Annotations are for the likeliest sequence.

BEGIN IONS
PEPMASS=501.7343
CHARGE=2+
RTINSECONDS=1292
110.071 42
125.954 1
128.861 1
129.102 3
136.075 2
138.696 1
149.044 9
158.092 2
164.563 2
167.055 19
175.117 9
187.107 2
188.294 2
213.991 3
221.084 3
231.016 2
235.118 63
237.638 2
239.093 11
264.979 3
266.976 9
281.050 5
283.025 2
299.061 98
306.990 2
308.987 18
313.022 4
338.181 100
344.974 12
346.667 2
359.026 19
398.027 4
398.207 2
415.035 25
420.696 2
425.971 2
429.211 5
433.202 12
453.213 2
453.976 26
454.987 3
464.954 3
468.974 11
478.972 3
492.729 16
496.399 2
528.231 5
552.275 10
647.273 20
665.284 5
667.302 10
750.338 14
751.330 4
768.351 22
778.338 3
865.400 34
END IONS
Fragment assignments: {"y1 +R": 175.117, "y2 +Y": 338.181, "y3 +D": 453.213, "y4 +V": 552.275, "y5 +D": 667.302, "y6 +T": 768.351, "y7 +P": 865.400, "y7^2": 433.202, "b2 +HP": 235.118, "b6": 665.284, "y1-NH3": 158.092, "y6-H2O": 750.338, "y6-NH3": 751.330, "b6-H2O": 647.273, "parent-H2O^2": 492.729, "int(PTDVD)": 528.231, "immonium H": 110.071, "immonium Y": 136.075}
Sequence: HPTDVDYR - 99%
Mods: none
Intensity explained: 53%
Cleavages seen: 7 of 7
Taxon: Homo sapiens
Observed mass: 1001.454 Da
Order not fixed by the main ion series: none

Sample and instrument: Sample source (organism): Homo sapiens. Fragmentation | HCD.